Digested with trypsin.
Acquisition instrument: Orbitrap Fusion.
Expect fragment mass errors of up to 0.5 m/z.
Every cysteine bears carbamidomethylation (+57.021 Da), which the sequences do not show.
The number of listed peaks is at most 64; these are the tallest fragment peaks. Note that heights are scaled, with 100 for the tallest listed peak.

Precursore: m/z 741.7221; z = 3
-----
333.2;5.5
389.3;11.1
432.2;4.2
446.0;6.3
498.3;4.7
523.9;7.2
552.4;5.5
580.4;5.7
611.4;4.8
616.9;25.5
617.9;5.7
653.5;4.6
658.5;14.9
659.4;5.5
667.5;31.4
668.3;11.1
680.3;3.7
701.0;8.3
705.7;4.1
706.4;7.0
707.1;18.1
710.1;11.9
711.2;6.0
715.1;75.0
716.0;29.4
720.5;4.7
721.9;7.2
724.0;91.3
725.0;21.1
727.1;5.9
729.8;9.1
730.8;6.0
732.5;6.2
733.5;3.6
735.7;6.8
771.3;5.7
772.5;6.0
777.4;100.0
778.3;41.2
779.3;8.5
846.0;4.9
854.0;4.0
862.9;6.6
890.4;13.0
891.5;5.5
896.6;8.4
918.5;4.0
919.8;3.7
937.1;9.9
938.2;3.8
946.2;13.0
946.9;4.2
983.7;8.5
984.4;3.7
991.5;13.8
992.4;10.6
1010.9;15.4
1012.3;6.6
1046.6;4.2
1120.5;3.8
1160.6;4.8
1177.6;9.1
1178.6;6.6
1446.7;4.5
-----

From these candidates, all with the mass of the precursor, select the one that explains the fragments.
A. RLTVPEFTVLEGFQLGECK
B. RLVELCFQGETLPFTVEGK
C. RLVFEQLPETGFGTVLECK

B fits best. A count of matched b and y ions gives 1 for A, 28 for B and 3 for C.

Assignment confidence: 0.99
Peak assignments: y7 = 777.4, b12++ = 724.0, b12-H2O++ = 715.1, y7 13C = 778.3, b11++ = 667.5, b10++ = 616.9, b17++ = 1010.9, b11-H2O++ = 658.5, y9 = 991.5, y8 = 890.4, b16++ = 946.2, y7++ = 389.3, y9 13C = 992.4, b16-H2O++ = 937.1, y11 = 1177.6, b15++ = 896.6, b8++ = 523.9, y11 13C = 1178.6, b13++ = 772.5, y13++ = 727.1, b6 = 771.3, y8 13C = 891.5, y3 = 333.2, b14++ = 846.0, b5 = 611.4, y11-NH3 = 1160.6, b4 = 498.3, y12++ = 653.5, b12 = 1446.7, b8 = 1046.6, y4 = 432.2, b7 = 918.5, y10 = 1120.5, y6 = 680.3